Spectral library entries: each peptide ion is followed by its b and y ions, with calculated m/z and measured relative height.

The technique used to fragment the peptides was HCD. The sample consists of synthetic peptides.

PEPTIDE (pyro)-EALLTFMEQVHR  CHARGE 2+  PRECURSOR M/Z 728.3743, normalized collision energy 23
175.119	46	y(1)
296.160	24	b(3)
312.178	66	y(2)
400.198	4	y(6)(2+)
409.245	50	b(4)
411.246	28	y(3)
473.732	24	y(7)(2+)
510.292	90	b(5)
524.256	91	y(8)(2+)
539.305	34	y(4)
580.798	57	y(9)(2+)
637.340	19	y(10)(2+)
657.361	23	b(6)
668.347	62	y(5)
788.401	14	b(7)
799.388	89	y(6)
917.444	7	b(8)
946.456	100	y(7)
1045.502	2	b(9)
1047.504	84	y(8)
1144.571	8	b(10)
1281.630	17	b(11)

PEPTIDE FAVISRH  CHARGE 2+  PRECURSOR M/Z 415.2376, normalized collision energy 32
156.077	16	y(1)
219.113	69	b(2)
256.651	6	y(4)(2+)
306.185	11	y(5)(2+)
312.178	4	y(2)
318.181	10	b(3)
341.703	3	y(6)(2+)
399.210	58	y(3)
512.294	100	y(4)
611.362	96	y(5)
674.398	1	b(6)
682.399	48	y(6)

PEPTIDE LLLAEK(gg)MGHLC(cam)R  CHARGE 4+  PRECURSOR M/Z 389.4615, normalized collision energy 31
175.119	17	y(1)
227.175	46	b(2)
293.150	13	y(4)(2+)
321.661	13	y(5)(2+)
335.150	30	y(2)
340.259	4	b(3)
382.183	2	y(8)(3+)
387.181	25	y(6)(2+)
405.862	5	y(9)(3+)
443.557	5	y(10)(3+)
448.234	42	y(3)
508.250	46	y(7)(2+)
572.771	30	y(8)(2+)
585.293	23	y(4)
608.290	100	y(9)(2+)
642.314	81	y(5)
664.832	14	y(10)(2+)
773.355	67	y(6)
1015.492	8	y(7)

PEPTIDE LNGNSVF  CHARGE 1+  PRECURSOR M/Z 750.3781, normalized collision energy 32
166.086	21	y(1)
228.134	96	b(2)
265.155	26	y(2)
285.156	30	b(3)
399.199	68	b(4)
486.231	52	b(5)
523.251	100	y(5)